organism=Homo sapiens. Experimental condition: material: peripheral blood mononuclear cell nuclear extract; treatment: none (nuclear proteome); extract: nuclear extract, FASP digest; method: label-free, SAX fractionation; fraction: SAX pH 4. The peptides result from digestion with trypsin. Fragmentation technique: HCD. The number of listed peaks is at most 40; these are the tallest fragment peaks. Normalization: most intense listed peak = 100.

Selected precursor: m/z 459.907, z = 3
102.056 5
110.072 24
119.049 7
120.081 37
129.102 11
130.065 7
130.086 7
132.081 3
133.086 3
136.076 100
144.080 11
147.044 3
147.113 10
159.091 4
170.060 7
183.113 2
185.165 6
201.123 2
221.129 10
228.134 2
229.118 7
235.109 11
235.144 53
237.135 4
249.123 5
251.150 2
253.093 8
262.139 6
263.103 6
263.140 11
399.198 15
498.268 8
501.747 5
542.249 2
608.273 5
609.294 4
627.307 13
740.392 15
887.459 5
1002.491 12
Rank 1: YVLN[Deamidated]FLEVHDK [confident]
Modifications: deamidation on N4
Elemental formula: C65H96N14O19
Monoisotopic mass: 1376.6976 Da
Bond coverage: 9 of 10
Protein: Schlafen family member 5 (SLFN5, Q08AF3)
Residues: 276-286
Order taken from the database: Y1-V2
Fragment annotation: 102.06 -> E immonium, 110.07 -> H immonium, 120.08 -> F immonium, 129.10 -> y1-18, 130.09 -> y1-17, 136.08 -> Y immonium, 147.11 -> y1, 201.12 -> int LN[Deamidated]-28, 229.12 -> int LN[Deamidated], 235.11 -> int N[Deamidated]F-28, 235.14 -> a2, 237.14 -> int VH, 253.09 -> int HD, 262.14 -> y2, 263.10 -> int N[Deamidated]F, 263.14 -> b2, 399.20 -> y3, 498.27 -> y4, 501.75 -> y8^2, 609.29 -> y5-18, 627.31 -> y5, 740.39 -> y6, 887.46 -> y7, 1002.49 -> y8